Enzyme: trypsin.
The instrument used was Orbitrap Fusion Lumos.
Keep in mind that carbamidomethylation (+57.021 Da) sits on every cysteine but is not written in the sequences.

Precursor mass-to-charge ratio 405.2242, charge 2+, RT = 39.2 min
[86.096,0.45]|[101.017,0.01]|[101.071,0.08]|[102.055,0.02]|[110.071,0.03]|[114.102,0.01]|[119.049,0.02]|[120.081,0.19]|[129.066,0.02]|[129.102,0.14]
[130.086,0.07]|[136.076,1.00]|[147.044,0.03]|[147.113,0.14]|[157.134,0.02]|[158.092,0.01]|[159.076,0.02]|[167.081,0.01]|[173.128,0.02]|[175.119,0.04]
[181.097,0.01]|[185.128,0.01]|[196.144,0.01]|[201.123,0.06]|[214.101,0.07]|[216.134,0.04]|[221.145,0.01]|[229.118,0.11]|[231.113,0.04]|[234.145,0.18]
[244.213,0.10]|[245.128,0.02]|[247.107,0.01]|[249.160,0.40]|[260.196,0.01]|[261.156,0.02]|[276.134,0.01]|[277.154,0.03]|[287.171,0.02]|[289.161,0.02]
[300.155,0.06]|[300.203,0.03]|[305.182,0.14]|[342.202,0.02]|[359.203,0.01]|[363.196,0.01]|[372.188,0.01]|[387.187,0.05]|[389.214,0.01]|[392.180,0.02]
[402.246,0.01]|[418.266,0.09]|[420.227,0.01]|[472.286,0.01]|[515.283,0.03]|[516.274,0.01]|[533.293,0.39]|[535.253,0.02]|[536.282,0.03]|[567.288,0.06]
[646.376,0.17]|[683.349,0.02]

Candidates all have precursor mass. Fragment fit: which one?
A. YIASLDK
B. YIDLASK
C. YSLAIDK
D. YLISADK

Candidate B. Totals of matched b and y ions: 4 for A, 8 for B, 2 for C and 4 for D.

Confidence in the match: 99%
Labelled peaks: y1 at 147.113, y2 at 234.145, y3 at 305.182, y4 at 418.266, y5 at 533.293, y6 at 646.376, b2 at 277.154, b3 at 392.180, y1-H2O at 129.102, y1-NH3 at 130.086, y2-H2O at 216.134, y3-H2O at 287.171, y4-NH3++ at 201.123, y5-H2O at 515.283, a2 at 249.160, internal-LA-CO at 157.134, internal-AS at 159.076, internal-LA at 185.128, internal-ID at 229.118, internal-DLA at 300.155, internal-IDL at 342.202, internal-DLAS at 387.187, Imm-L/I at 86.096, Imm-Y at 136.076
Likely interfering peptide: GAFFQNK, charge 2, m/z 406.21; its peaks: b2 at 129.066, y2 at 261.156, b3 at 276.134, y3 at 389.214, y4 at 536.282, y5 at 683.349